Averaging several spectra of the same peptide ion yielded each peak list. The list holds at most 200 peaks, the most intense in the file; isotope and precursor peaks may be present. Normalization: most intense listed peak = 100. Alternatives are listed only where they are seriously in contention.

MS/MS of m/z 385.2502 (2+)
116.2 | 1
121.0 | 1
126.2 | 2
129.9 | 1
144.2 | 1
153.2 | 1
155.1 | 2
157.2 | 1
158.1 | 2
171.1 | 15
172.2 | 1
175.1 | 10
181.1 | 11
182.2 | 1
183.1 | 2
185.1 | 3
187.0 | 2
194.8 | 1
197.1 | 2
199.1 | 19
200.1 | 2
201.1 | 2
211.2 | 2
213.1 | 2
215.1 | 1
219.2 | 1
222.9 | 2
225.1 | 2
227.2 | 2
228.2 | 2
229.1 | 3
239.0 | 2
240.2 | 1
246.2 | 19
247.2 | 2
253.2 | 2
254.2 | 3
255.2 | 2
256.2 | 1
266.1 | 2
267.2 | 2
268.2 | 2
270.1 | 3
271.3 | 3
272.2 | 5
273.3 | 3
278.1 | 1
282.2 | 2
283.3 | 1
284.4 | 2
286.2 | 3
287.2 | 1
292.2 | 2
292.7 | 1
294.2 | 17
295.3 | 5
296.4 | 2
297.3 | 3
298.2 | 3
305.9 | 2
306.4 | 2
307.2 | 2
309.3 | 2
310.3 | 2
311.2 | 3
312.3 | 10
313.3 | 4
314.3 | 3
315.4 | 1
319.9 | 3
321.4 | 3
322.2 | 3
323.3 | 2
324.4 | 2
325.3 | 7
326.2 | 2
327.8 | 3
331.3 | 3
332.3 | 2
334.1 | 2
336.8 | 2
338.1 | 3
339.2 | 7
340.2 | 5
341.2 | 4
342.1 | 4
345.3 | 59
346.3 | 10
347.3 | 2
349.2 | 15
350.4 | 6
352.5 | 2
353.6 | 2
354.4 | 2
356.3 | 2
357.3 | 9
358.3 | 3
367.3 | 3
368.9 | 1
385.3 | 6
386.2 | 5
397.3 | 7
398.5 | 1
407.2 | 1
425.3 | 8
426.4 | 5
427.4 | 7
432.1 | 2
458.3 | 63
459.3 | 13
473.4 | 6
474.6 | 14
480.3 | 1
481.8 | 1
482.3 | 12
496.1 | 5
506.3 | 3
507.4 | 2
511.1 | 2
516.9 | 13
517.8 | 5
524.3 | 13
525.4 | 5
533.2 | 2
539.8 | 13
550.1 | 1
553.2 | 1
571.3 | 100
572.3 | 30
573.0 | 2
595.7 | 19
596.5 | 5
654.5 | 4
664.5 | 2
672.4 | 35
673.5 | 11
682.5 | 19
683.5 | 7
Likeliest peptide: PTLLVAR
Match probability: 99%
Mods: none; Matched intensity: 52%; From protein: Isocitrate lyase (aceA, P0A9G6)
Peak labels:
* 175.1 = y1 +R
* 246.2 = y2 +A
* 345.3 = y3 +V
* 458.3 = y4 +L
* 571.3 = y5 +L
* 672.4 = y6 +T
* 199.1 = b2 +PT
* 312.3 = b3 +L
* 425.3 = b4 +L
* 524.3 = b5 +V
* 158.1 = y1-NH3
* 229.1 = y2-NH3
* 181.1 = b2-H2O
* 294.2 = b3-H2O
* 506.3 = b5-H2O
* 171.1 = a2
* 459.3 = y4 M+1
* 525.4 = b5 M+1
* 572.3 = y5 M+1
* 673.5 = y6 M+1

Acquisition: Sampled organism(s): Escherichia coli. Fragmentation was done with CID. MS2 resolution: low (0.5 m/z tolerance).